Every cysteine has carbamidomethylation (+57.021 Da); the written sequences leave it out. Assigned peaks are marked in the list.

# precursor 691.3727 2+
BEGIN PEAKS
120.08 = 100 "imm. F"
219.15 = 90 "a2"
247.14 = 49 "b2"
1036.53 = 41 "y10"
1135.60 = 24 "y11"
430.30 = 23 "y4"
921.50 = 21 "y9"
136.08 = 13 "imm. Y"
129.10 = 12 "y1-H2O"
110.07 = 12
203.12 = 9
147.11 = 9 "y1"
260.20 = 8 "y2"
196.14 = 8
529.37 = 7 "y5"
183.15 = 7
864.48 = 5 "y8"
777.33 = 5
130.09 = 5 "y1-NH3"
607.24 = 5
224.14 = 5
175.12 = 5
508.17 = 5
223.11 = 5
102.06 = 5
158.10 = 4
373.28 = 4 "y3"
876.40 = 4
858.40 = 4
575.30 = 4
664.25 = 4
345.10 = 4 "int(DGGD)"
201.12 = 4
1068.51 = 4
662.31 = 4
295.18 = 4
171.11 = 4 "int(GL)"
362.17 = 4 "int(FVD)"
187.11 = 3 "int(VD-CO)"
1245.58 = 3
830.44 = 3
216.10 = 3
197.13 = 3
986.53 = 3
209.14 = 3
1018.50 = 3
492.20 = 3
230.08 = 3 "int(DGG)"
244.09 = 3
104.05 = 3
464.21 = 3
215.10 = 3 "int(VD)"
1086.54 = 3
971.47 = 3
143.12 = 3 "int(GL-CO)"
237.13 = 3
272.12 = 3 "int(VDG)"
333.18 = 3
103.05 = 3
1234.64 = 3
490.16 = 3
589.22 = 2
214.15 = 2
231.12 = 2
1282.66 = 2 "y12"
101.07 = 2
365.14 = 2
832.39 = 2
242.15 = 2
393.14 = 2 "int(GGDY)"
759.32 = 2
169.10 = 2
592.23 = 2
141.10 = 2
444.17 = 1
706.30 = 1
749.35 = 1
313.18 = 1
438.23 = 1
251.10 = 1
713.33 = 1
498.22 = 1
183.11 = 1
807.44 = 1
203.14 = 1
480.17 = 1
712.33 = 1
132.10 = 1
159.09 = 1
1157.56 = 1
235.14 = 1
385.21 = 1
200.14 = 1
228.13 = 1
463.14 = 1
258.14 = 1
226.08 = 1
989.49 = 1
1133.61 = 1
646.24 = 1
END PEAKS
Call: VFVDGGDYVGLLK
Confidence: 0.99
Calculated monoisotopic mass: 1380.7289 Da; Bond coverage: 10 of 12; Measured neutral mass: 1380.731 Da; Residues the ladder does not order: G6-Y8

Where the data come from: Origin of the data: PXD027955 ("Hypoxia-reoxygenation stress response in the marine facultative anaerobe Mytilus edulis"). The material is from Mytilus edulis. Conditions of this sample: material: digestive gland mitochondria; extract: phosphoprotein enrichment; treatment: hypoxia-reoxygenation (10 min anoxia, 15 min reoxygenation). Proteolysis was carried out with trypsin. The mass spectrometer was Q Exactive.